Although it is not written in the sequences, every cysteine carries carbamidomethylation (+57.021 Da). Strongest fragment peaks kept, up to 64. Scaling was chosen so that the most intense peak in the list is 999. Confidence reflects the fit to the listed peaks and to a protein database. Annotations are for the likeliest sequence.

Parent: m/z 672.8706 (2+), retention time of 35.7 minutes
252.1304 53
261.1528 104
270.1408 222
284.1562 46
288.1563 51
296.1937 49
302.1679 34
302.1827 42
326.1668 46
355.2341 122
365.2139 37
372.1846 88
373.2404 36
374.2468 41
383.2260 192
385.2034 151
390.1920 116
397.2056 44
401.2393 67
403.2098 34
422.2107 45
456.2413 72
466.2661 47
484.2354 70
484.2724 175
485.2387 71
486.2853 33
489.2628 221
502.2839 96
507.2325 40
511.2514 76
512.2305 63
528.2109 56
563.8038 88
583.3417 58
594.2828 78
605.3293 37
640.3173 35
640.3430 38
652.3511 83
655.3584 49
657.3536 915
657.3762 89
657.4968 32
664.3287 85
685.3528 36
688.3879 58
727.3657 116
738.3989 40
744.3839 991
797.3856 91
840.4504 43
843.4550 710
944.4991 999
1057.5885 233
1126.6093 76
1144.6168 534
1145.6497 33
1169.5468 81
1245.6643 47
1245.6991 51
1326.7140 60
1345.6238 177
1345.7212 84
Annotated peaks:
y2 +NK	261.1528
y3 +E	390.1920
y4 +V	489.2628
y6 +PA	657.3536
y7 +S	744.3839
y8 +V	843.4550
y9 +T	944.4991
y10 +L	1057.5885
y11 +S	1144.6168
y12 +T	1245.6643
b3 +VTS	288.1563
b4 +L	401.2393
b5 +T	502.2839
b7 +VS	688.3879
y3-18	372.1846
y6-17	640.3173
y7-17	727.3657
y11-18	1126.6093
y11-18(2+)	563.8038
b3-18	270.1408
b4-18	383.2260
b5-18	484.2724
b6-18	583.3417
a4	373.2404
int TSL	302.1679
int TVSP	385.2034
int PAVE	397.2056
int PAVEN	511.2514
First choice: VTSLTVSPAVENK
Estimated confidence: 99%
Formula: C58H101N15O21
Error: -2.2 ppm
Intensity explained: 75%
Protein: Uncharacterized LOC116054692 (LOC116054692, A0A8C9Y2M6)
Protein positions: 72-84
Observed mass: 1343.727 Da

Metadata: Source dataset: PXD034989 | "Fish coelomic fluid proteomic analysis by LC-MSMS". Protease: trypsin. MS used: timsTOF Pro.